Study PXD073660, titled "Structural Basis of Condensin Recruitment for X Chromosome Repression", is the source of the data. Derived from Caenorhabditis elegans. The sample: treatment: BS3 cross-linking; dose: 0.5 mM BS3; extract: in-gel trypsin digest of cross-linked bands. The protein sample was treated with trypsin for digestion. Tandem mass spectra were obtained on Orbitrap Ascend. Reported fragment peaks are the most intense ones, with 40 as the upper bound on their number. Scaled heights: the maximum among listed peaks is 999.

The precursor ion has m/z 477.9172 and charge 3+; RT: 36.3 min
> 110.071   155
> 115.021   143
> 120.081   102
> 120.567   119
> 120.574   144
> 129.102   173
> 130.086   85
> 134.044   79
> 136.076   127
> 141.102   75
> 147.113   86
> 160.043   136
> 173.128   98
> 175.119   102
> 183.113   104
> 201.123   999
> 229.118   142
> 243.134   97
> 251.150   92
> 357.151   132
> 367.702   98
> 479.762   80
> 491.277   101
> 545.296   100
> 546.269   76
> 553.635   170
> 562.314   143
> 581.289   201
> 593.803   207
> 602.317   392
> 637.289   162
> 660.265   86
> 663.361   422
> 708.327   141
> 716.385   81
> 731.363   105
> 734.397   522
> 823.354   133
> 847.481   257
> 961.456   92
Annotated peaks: 147.113 is y1, 491.277 is y3, 562.314 is y4, 663.361 is y5, 734.397 is y6, 367.702 is y6^2, 847.481 is y7, 545.296 is y9^2, 602.317 is y10^2, 229.118 is b2, 129.102 is y1-18, 130.086 is y1-17, 716.385 is y6-18, 479.762 is y8-17^2, 593.803 is y10-17^2, 201.123 is a2, 357.151 is int(NNQ)
Rank 1: DLNNQLATAM[Carbamidomethyl]RK - 70%; else another sequence or form - 30%